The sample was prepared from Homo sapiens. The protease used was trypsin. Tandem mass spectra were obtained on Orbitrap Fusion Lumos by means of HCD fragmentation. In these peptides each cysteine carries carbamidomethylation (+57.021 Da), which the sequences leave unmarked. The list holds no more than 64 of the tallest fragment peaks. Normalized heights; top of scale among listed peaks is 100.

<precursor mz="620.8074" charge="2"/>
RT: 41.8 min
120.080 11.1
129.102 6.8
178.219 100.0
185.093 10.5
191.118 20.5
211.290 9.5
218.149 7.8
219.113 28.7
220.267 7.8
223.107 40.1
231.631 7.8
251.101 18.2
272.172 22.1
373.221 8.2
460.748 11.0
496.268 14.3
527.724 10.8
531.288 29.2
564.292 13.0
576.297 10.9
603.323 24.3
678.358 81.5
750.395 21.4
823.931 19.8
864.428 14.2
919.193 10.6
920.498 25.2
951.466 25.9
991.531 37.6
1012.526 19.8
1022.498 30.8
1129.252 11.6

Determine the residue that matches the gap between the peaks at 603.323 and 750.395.
Observed difference: 147.072. Matching residue: phenylalanine (F). Residue mass: 147.068.

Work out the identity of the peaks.
m/z 120.080: immonium F
m/z 191.118: a2
m/z 219.113: b2
m/z 603.323: y4
m/z 750.395: y5
m/z 864.428: y6
m/z 951.466: y7
m/z 1022.498: y8

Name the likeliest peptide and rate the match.
1. FAASNFGK[+114.0429]ER | secure